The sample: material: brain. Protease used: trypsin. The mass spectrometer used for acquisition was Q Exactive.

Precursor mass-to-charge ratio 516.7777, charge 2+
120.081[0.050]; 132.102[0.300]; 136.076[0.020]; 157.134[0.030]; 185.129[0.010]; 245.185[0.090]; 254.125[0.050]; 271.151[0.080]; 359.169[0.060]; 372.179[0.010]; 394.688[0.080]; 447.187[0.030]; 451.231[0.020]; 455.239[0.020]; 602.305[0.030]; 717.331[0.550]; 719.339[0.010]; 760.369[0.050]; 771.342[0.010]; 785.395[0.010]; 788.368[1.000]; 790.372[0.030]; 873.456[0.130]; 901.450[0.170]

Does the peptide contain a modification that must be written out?
Nope.

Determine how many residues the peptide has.
It has 9 residues.

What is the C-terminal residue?
That is leucine or isoleucine (L/I).

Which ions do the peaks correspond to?
132.102: y1 +L | 245.185: y2 +I | 271.151: b2 +NR | 455.239: b4 +PS | 602.305: b5 +F | 717.331: b6 +D | 359.169: b6^2 | 788.368: b7 +A | 394.688: b7^2 | 901.450: b8 +I | 451.231: b8^2 | 254.125: b2-NH3 | 771.342: b7-NH3 | 760.369: a7 | 873.456: a8 | 157.134: int AI-CO | 185.129: int AI | 447.187: int PSFD | 120.081: Imm-F

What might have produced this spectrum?
NRPSFDAIL
Probability: 99%

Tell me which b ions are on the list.
b2, b4, b5, b6, b7 and b8.

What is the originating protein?
Potassium voltage-gated channel subfamily A member 6 (Kcna6, Q61923), residues 89 to 97; number of other genes with the same peptide: 4.

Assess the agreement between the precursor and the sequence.
Theory gives m/z 516.7773; the error is then +0.8 ppm.